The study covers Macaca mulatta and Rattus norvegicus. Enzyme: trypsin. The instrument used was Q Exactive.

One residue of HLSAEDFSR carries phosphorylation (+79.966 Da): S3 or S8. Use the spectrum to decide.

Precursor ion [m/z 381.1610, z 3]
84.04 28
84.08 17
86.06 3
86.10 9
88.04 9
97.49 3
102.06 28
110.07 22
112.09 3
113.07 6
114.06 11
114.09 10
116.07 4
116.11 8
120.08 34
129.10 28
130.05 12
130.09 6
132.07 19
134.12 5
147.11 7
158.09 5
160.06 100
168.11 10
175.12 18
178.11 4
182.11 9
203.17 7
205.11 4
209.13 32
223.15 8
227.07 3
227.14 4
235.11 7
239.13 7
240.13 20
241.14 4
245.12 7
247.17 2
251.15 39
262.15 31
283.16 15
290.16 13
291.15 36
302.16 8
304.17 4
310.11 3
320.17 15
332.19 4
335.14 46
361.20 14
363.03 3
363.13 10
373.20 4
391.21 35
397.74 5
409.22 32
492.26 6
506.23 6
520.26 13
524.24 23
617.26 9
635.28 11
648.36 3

The modification sits at S3, so the peptide is HLS(ph)AEDFSR. S3 accounts for y2 at 262.15 and y4 at 524.24, which S8 cannot do.

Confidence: 0.99
Assignments:
84.04	imm E-H2O
86.10	imm L/I
88.04	imm D
102.06	imm E
110.07	imm H
112.09	imm R-NH3
120.08	imm F
158.09	y1-NH3
175.12	y1
205.11	y3++
223.15	a2
245.12	y2-NH3
251.15	b2
262.15	y2
320.17	b3-H3PO4
391.21	b4-H3PO4
409.22	y3
506.23	y4-H2O
524.24	y4
635.28	b6-H3PO4